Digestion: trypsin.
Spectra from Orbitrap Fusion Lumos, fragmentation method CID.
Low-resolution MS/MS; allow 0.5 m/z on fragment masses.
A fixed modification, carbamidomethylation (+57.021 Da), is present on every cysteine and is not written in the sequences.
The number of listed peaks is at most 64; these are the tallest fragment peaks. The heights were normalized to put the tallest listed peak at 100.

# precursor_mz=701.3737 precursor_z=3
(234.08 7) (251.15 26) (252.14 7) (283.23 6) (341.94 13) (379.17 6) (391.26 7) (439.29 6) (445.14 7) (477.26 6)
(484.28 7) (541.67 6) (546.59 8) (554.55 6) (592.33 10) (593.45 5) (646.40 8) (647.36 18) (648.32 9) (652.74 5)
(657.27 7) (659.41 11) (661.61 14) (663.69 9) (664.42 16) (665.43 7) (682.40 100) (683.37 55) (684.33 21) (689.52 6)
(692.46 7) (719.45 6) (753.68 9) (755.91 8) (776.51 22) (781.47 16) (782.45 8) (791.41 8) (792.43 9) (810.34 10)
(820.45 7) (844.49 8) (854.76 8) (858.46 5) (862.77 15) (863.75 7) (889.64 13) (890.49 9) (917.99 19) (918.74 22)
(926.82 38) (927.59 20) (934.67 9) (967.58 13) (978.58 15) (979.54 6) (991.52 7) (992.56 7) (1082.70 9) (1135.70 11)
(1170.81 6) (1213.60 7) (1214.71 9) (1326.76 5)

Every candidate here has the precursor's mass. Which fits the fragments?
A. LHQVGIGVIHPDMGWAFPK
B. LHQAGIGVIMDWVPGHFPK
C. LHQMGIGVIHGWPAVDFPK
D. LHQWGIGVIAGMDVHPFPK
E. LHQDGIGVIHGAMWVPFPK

It's B: LHQAGIGVIMDWVPGHFPK. Matched b and y ions by option: 10 for A, 21 for B, 8 for C, 10 for D and 11 for E.

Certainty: confident
Fragment matches:
y6 682.40
y6 13C 683.37
y17^2+ 926.82
b2 251.15
b8 776.51
y7 781.47
y16^2+ 862.77
b18^2+ 978.58
b12^2+ 661.61
y6^2+ 341.94
b9 889.64
y8 967.58
b7-H2O 659.41
b11 1135.70
y9 1082.70
y18^3+ or y11^2+ 663.69
y7 13C 782.45
y8^2+ 484.28
y3 391.26
y10 1213.60
b3 379.17
y11 1326.76